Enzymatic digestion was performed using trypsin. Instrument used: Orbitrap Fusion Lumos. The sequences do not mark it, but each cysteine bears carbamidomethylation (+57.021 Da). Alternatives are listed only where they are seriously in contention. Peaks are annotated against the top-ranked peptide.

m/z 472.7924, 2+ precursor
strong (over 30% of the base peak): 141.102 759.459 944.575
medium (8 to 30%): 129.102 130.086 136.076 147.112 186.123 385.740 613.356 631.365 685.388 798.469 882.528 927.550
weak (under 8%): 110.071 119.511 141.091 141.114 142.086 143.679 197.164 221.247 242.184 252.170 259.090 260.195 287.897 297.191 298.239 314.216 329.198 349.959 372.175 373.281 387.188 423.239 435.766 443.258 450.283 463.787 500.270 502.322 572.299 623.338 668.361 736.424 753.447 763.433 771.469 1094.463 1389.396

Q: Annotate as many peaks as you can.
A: y1 +K 147.11 | y2 +L 260.20 | y3 +L 373.28 | y4 +E 502.32 | b2 +KL 242.18 | b4 +SN 443.26 | b5 +E 572.30 | b6 +L 685.39 | b7 +L 798.47 | y1-H2O 129.10 | y1-NH3 130.09 | b6-NH3 668.36 | prec-H2O++ 463.79 | prec 944.58

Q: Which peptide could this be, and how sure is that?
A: KLSNELLK [98%]

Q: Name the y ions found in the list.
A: y1, y2, y3 and y4.

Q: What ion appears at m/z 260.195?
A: That's y2 at m/z 260.195, in other words the last 2 residues (LK), charge 1+.

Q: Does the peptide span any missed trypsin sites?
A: The sequence shows 1: after K1.

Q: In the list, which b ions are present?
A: b2, b4, b5, b6 and b7.